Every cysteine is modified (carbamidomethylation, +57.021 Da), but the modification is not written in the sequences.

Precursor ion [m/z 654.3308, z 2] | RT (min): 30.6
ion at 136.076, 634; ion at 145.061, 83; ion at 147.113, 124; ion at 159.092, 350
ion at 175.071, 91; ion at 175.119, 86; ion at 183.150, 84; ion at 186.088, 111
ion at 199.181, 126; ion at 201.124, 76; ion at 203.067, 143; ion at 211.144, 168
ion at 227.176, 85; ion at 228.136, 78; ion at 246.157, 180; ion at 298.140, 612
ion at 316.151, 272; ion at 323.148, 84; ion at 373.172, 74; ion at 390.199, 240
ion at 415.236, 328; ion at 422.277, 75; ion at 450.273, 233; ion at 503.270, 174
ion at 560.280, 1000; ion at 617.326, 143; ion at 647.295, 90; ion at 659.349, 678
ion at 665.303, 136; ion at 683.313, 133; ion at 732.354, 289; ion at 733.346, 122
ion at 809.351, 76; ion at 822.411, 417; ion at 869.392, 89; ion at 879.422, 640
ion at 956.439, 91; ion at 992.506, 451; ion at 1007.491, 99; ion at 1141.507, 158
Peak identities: y1 +K = 147.113 | y3 +NE = 390.199 | y5 +NI = 617.326 | y6 +D = 732.354 | y7 +F = 879.422 | y8 +L = 992.506 | b2 +DS = 203.067 | b3 +I = 316.151 | y3-NH3 = 373.172 | b3-H2O = 298.140 | a2 = 175.071
Ranking: {"DSILFDNINEK": "99%"}
Chemical formula: C57H90N14O21
Monoisotopic mass: 1306.6405 Da
Matched intensity: 34%
Bonds covered: 7 of 10
Stretches of unproven order: D1-S2, N7-I8, N9-E10
Further peaks fit a co-eluting peptide: NAHSATTWSGQYVGGAEAR/3 at m/z 654.98, with y1 = 175.119 | b2 = 186.088 | y2 = 246.157 | b3 = 323.148 | y6 = 560.280 | y7 = 659.349 | b7 = 683.313 | y8 = 822.411 | b8 = 869.392 | y10 = 1007.491 | b11 = 1141.507

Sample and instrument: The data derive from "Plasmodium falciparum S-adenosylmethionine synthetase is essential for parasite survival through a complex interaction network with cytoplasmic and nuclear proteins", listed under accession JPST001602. Experimental condition: organism: Plasmodium falciparum; strain: NF54; extract: streptavidin pull-down of biotinylated proteins; method: nanoLC-MS/MS Orbitrap Exploris 480 DDA positive mode. Enzyme: trypsin. How were the ions fragmented? By HCD.